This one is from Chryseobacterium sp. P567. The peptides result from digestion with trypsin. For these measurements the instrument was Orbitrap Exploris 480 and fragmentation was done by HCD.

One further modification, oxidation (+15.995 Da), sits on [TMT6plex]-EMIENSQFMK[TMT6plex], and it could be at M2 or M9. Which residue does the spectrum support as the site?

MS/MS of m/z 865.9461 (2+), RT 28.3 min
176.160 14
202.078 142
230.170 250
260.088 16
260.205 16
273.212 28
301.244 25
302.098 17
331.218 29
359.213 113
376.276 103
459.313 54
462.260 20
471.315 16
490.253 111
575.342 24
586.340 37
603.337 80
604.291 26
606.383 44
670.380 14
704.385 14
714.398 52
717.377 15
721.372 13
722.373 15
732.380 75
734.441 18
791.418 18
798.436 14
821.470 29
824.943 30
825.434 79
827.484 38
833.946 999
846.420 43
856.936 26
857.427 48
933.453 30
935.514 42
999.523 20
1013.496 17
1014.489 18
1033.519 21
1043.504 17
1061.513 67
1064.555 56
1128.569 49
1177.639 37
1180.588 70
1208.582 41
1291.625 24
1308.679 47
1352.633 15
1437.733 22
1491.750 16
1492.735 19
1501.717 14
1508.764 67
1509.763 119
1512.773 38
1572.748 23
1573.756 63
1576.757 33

Localized to M9: [TMT6plex]-EMIENSQFM[Oxidation]K[TMT6plex]. The evidence from b2 at 490.253, b3 at 603.337 and b4 at 732.380 fits M9 and not M2.

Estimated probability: 99%
Fragment annotation:
ion	m/z
whole tag	230.170
a1	331.218
b1	359.213
y1	376.276
y2-64	459.313
a2	462.260
b2	490.253
a3	575.342
b3	603.337
y3-64	606.383
y3	670.380
a4	704.385
b4	732.380
y4-64	734.441
y4	798.436
y5-64	821.470
parent-64^2	833.946
b5	846.420
parent-18^2	856.936
parent-17^2	857.427
b6	933.453
y6-64	935.514
a7	1033.519
b7-18	1043.504
b7	1061.513
y7-64	1064.555
y8-64	1177.639
a8	1180.588
b8	1208.582
b9-64	1291.625
y9-64	1308.679